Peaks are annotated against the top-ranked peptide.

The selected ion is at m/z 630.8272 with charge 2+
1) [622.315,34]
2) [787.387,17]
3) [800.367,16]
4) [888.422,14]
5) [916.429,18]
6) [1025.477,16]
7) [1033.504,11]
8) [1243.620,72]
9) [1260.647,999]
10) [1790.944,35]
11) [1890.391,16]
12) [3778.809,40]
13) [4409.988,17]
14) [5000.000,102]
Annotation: 1260.647 is precursor, 622.315 is precursor-NH3 2+, 916.429 is b8, 787.387 is b7, 1033.504 is y9
Best match: RAGPNYQEGLR
Confidence: 90%
Monoisotopic mass: 1259.6371 Da; Intensity explained: 77%; Bonds covered: 3 of 10

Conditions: organism=Adineta vaga. The sample: material: whole animal soluble protein extract. Protease: trypsin. Acquired on timsTOF Pro.